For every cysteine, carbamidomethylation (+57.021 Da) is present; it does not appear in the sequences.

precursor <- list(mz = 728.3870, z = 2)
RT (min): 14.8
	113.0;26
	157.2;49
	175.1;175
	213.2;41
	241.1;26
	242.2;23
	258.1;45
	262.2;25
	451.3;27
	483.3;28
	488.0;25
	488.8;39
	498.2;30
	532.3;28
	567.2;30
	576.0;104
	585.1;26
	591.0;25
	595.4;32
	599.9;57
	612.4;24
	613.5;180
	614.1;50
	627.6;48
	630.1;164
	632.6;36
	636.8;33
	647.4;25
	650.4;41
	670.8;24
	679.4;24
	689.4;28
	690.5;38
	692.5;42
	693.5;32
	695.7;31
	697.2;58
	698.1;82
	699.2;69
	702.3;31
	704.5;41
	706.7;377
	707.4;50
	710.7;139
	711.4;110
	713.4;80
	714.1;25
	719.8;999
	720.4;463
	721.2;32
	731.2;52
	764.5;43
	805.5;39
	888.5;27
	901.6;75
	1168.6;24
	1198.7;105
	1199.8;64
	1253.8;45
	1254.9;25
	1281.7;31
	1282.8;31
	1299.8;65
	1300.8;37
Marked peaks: y1-H2O 157.2, y1 175.1, b2-NH3 241.1, b2 258.1, y9++ 451.3, b12-H2O++ 576.0, y12++ 599.9, y13++ 650.4, y7-H2O 689.4, y7-NH3 690.5, b6 692.5, prec-H2O++ 719.8, y8 764.5, y9 901.6, b12 1168.6, y12 1198.7, y12 isotope 1199.8, y13 1299.8, y13 isotope 1300.8
Candidate: RTPSLHGSTGSSIR
P(correct): 99%
Modified residues: none
Molecular formula: C59H102N22O21
Protein: Uncharacterized protein (TGME49_255160, S8F0C2)
Organism: Toxoplasma gondii
Measured neutral mass: 1454.759 Da
Residues the ladder does not order: P3-L5, G7-S12

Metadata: Sample: Toxoplasma gondii. Isolated conoid preparation run on 12% Bis-Tris SDS-PAGE, lanes cut into three sections and pooled, in-gel trypsin digestion; 2 h gradient on C18 CSH nanocolumn, Orbitrap Eclipse OT-IT-HCD. Cleaved with trypsin. Analysis was carried out on Orbitrap Eclipse. Expect fragment mass errors of up to 0.5 m/z.